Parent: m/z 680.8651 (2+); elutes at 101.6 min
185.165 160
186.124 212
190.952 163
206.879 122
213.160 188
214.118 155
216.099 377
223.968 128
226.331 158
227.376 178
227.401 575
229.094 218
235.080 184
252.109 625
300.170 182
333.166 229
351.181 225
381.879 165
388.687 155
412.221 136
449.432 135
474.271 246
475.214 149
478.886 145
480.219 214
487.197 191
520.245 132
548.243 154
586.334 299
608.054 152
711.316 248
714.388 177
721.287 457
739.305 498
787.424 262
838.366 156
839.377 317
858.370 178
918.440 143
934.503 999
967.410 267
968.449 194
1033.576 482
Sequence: GGNVVFVVDEGLR
Estimated probability: 90%
Competing matches: nothing close
Mods: none
Molecular formula: C60H97N17O19
Explained intensity: 21%
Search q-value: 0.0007
Protein match: GTPase Obg (obg, Q04KK7)
Location: 43-55
Observed mass: 1359.716 Da
Peak annotations: 934.50 is y8, 1033.58 is y9, 787.42 is y7, 474.27 is y4, 229.09 is b3

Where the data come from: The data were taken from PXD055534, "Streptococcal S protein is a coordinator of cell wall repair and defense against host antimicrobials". The sample material stems from Streptococcus pneumoniae D39. The study examines how the conserved streptococcal S protein (Ess) coordinates cell wall repair and modification in Streptococcus pneumoniae. Proteins interacting with the S protein were identified by GFP-Trap pull-down of a GFP-Ess fusion strain compared with a strain expressing GFP alone as a negative control, followed by LC-MS/MS. The protease here was trypsin. MS instrument: Orbitrap Exploris 480.